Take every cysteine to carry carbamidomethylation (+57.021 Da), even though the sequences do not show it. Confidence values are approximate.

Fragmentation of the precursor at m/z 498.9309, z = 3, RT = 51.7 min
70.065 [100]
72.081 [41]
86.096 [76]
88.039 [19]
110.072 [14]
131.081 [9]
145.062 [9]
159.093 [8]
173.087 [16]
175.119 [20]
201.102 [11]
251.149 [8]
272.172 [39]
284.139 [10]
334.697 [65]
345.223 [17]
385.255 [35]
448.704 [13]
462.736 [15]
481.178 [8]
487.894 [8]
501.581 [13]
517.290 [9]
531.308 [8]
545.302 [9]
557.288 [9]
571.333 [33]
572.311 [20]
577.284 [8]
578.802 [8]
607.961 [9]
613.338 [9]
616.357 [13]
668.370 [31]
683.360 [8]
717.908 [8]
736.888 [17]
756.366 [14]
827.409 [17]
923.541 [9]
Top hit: DGVYHLAAPWLPR
Conf.: confident
Next best: none in contention
Molecular formula: C71H103N19O17
Monoisotopic mass: 1493.7779 Da
Mass error: -4.7 ppm
Intensity explained: 67%
Bonds covered: 7 of 12
Protein match: A-factor biosynthesis hotdog domain-containing protein (HU747_04165, A0ABR6V3J8)
Precursor neutral mass: 1493.771 Da
Stretches of unproven order: D1-H5, L6-A7
Fragment assignments:
70.065 [100] (Imm-P)
72.081 [41] (Imm-V)
86.096 [76] (Imm-L/I)
88.039 [19] (a(1))
110.072 [14] (Imm-H)
131.081 [9] (n/a)
145.062 [9] (a(2))
159.093 [8] (Imm-W)
173.087 [16] (n/a)
175.119 [20] (y(1))
201.102 [11] (n/a)
251.149 [8] (internal-HL)
272.172 [39] (y(2))
284.139 [10] (internal-PW)
334.697 [65] (y(5)++)
345.223 [17] (n/a)
385.255 [35] (y(3))
448.704 [13] (n/a)
462.736 [15] (b(9)++)
481.178 [8] (n/a)
487.894 [8] (n/a)
501.581 [13] (n/a)
517.290 [9] (n/a)
531.308 [8] (n/a)
545.302 [9] (n/a)
557.288 [9] (n/a)
571.333 [33] (y(4))
572.311 [20] (n/a)
577.284 [8] (n/a)
578.802 [8] (n/a)
607.961 [9] (n/a)
613.338 [9] (n/a)
616.357 [13] (n/a)
668.370 [31] (n/a)
683.360 [8] (n/a)
717.908 [8] (n/a)
736.888 [17] (n/a)
756.366 [14] (b(7))
827.409 [17] (b(8))
923.541 [9] (y(8))

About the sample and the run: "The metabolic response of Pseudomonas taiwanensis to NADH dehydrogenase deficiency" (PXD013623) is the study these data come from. Sample from Pseudomonas taiwanensis. The protease here was trypsin. What were the spectra measured on? 6550 iFunnel Q-TOF LC/MS.